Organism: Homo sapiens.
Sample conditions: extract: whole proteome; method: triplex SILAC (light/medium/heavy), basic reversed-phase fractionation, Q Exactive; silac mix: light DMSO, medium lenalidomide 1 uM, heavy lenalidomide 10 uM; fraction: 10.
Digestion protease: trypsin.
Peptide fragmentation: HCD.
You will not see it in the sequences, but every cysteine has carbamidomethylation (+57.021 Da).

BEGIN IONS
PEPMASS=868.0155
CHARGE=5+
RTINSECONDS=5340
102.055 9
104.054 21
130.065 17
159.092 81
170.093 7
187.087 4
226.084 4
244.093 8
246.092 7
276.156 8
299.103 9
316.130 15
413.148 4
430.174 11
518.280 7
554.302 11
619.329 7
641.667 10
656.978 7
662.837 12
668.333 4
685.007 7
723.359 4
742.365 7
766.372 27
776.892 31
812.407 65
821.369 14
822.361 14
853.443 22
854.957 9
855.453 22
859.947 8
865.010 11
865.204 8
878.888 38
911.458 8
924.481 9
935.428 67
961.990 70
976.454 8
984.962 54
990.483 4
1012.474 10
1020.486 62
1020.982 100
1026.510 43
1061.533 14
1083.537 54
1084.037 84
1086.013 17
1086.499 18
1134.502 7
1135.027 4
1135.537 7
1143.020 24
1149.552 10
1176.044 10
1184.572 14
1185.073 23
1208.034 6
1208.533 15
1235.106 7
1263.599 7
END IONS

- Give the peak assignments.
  {"276.156": "y(2) +EK", "518.280": "y(4) +LE", "619.329": "y(5) +T", "853.443": "y(7) +PH", "924.481": "y(8) +A", "1061.533": "y(9) +H", "1263.599": "y(11) +SD", "821.369": "y(14)++ +CFA", "878.888": "y(15)++ +D", "935.428": "y(16)++ +I", "984.962": "y(17)++ +V", "656.978": "y(17)+++", "1020.486": "y(18)++ +A", "1086.013": "y(19)++ +M", "1143.020": "y(20)++ +N", "668.333": "b(6)", "662.837": "b(12)++", "776.892": "b(14)++ +VE", "812.407": "b(15)++ +A", "961.990": "b(17)++ +LW", "641.667": "b(17)+++", "1026.510": "b(18)++ +E", "1083.537": "b(19)++ +N", "766.372": "b(20)+++ +M", "1184.572": "b(21)++ +A", "976.454": "y(17)-NH3++", "1134.502": "y(20)-NH3++", "859.947": "b(16)-H2O++", "244.093": "internal-QD", "246.092": "internal-NM", "316.130": "internal-WE", "430.174": "internal-WEN", "102.055": "imm(E)", "104.054": "imm(M)", "159.092": "imm(W)", "1020.982": "y(18)++ isotope", "1084.037": "b(19)++ isotope", "1185.073": "b(21)++ isotope"}

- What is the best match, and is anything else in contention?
  GEVRPELGSRQDVEALWENMAVIDCFASDHAPHTLEEK
How sure: 99%
Other candidates: none

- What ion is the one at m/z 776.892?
  Ion b(14)++ is the peak at m/z 776.892: the first 14 residues (GEVRPELGSRQDVE), charge 2+.

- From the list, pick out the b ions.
  b6, b12, b14, b15, b17, b18, b19, b20 and b21.

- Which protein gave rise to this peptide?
  Multifunctional protein CAD (CAD, P27708), residues 1658 to 1695.

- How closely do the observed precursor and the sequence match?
  m/z (calc) = 868.0138; error = +2.0 ppm.